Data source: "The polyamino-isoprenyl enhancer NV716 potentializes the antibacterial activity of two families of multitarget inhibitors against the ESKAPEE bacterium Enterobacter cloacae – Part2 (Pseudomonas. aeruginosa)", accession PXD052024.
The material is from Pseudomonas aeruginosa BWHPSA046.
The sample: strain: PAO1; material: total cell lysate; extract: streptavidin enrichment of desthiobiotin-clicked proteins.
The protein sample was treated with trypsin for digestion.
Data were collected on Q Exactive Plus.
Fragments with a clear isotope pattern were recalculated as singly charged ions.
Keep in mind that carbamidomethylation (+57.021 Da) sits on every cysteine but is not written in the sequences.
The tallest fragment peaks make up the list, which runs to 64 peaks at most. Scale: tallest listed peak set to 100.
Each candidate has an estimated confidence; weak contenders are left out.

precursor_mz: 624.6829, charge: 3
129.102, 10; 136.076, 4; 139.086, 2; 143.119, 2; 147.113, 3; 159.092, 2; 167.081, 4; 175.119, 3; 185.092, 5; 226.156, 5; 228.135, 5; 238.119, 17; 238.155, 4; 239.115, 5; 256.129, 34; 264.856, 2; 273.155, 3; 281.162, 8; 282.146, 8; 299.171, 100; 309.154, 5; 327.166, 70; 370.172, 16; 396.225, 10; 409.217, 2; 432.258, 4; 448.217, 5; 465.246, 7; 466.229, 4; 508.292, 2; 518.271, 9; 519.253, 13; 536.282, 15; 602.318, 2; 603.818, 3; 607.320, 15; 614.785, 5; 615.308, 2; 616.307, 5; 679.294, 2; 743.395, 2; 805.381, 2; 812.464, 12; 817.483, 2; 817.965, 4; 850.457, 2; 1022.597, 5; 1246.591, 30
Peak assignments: 175.119 y(1) +R; 602.318 y(5); 812.464 y(7) +PL; 1022.597 y(9) +PL; 817.483 y(15) 2+; 239.115 b(2) +TH; 409.217 b(4) +GL; 850.457 b(8); 465.246 b(9)-H2O 2+
Top hit: THGLDTPKPLPLAQVER
How sure: good
Modified residues: none | Elemental formula: C83H138N24O25 | Monoisotopic mass: 1871.0265 Da | Precursor error: +0.2 ppm | Intensity explained: 8% | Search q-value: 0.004 | Protein's organism: Pseudomonas aeruginosa | Observed mass: 1871.027 Da | Stretches of unproven order: T1-H2, G3-L4, D5-K8, P9-L10, P11-L12, A13-E16